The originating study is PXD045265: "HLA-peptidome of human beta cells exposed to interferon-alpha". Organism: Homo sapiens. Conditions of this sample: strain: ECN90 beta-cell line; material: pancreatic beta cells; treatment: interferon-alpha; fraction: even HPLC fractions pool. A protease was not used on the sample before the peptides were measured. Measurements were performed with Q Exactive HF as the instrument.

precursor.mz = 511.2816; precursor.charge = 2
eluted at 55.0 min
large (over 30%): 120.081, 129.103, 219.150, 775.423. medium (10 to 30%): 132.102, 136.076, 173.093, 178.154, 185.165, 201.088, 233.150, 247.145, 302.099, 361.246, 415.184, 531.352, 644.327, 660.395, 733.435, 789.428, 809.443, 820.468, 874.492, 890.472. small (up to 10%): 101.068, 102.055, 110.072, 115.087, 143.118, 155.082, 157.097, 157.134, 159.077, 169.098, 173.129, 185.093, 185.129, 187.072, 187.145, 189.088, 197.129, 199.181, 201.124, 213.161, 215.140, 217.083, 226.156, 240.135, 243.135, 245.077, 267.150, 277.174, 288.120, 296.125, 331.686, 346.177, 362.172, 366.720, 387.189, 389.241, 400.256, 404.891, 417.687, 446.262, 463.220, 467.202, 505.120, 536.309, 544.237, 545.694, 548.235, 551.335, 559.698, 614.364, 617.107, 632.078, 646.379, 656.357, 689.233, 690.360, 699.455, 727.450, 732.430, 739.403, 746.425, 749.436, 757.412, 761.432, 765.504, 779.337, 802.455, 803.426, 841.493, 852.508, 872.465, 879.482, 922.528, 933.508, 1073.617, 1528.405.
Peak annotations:
m/z 132.10: y1 +L
m/z 233.15: y2 +T
m/z 361.25: y3 +K
m/z 531.35: y5 +GI
m/z 660.40: y6 +E
m/z 775.42: y7 +D
m/z 874.49: y8 +V
m/z 247.15: b2 +FV
m/z 362.17: b3 +D
m/z 548.24: b5 +EG
m/z 890.47: b8 +IKT
m/z 215.14: y2-H2O
m/z 757.41: y7-H2O
m/z 219.15: a2
m/z 159.08: internal EG-CO
m/z 187.07: internal EG
m/z 217.08: internal DE-CO
m/z 245.08: internal DE
m/z 302.10: internal DEG
m/z 400.26: internal GIKT
m/z 415.18: internal DEGI
m/z 102.06: imm E
m/z 120.08: imm F
Candidates, best first: {"FVDEGIKTL": 0.99}
PTMs: none
Monoisotopic mass: 1020.5492 Da
Explained intensity: 46%
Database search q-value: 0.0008
Species: Homo sapiens
Order taken from the database: none